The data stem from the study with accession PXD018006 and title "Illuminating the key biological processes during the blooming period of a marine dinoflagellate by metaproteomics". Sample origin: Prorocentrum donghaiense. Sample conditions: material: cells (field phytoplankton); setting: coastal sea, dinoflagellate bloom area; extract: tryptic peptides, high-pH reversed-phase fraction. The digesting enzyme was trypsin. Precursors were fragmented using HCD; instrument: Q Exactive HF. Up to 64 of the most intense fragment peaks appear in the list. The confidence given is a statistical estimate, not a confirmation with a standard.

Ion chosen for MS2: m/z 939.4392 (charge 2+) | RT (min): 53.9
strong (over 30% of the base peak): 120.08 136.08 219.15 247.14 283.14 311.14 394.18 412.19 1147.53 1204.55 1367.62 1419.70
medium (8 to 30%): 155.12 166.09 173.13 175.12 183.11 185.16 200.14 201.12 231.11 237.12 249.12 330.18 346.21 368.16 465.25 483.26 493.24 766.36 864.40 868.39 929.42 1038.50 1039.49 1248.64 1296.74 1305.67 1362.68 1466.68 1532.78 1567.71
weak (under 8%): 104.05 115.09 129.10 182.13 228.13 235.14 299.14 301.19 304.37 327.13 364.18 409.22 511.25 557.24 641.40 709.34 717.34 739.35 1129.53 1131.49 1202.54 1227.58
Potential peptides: {"YFTVYGPWGRPDMAAF": "99%"}
Modifications: none | Formula: C91H120N20O22S | Monoisotopic mass: 1876.8607 Da | Precursor mass error: +1.7 ppm | Share of listed intensity explained: 64% | Bonds covered: 9 of 15 | Termini: one end was not made by the enzyme | Residues the ladder does not order: Y1-F2, P7-W8, G9-R10, P11-A14
Interpreted peaks:
166.09	y_1
237.12	y_2
864.40	y_8
1147.53	y_10
1204.55	y_11
1367.62	y_12
1466.68	y_13
311.14	b_2
412.19	b_3
511.25	b_4
1227.58	b_10
394.18	b_3-H2O
493.24	b_4-H2O
283.14	a_2
483.26	a_4
173.13	int TV-CO
183.11	int TV-H2O
201.12	int TV
231.11	int FT-H2O
249.12	int FT
364.18	int TVY
709.34	int PWGRPD
104.05	immonium M
120.08	immonium F
136.08	immonium Y